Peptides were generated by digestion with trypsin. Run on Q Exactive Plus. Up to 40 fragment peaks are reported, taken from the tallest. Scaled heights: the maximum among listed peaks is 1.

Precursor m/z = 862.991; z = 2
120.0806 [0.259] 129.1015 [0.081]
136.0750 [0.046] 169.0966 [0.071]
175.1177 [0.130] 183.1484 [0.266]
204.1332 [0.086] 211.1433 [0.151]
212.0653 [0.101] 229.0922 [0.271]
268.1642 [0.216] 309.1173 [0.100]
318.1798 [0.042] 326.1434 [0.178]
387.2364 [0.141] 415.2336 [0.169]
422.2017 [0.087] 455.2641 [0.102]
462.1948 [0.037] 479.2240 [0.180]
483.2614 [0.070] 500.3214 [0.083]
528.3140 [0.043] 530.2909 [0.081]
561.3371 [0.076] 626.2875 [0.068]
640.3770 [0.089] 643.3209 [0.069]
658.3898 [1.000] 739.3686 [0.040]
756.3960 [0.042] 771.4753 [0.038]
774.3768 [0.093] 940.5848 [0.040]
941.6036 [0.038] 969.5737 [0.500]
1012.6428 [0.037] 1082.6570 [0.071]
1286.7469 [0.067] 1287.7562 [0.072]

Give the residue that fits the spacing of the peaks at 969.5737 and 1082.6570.
The gap amounts to 113.0833; the matching residue is leucine or isoleucine (L/I) at residue mass 113.0841.

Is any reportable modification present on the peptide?
No modifications to list.

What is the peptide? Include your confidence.
NNPLGFLPTLPPFLGK, probability 0.99

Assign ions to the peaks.
658.3898: y6, 969.5737: y9, 229.0922: b2, 183.1484: int. PL-CO, 120.0806: imm(F), 268.1642: int. PLG, 479.2240: b5-NH3, 326.1434: b3, 415.2336: int. PLGF, 211.1433: int. PL, 455.2641: int. LPPF, 212.0653: b2-NH3, 309.1173: b3-NH3, 422.2017: b4-NH3, 204.1332: y2, 129.1015: y1-H2O, 561.3371: y5, 1287.7562: y12 13C, 1082.6570: y10, 643.3209: b6, 626.2875: b6-NH3, 1286.7469: y12, 528.3140: int. PLGFL, 318.1798: int. LGF, 756.3960: b7, 739.3686: b7-NH3, 771.4753: y7

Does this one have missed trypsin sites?
No missed cleavages.

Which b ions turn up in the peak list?
b2, b3, b6 and b7.

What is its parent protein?
Protein ENHANCED DISEASE RESISTANCE 2 C-terminal domain-containing protein (PHATRDRAFT_48806, B7G8F6), residues 200 to 215.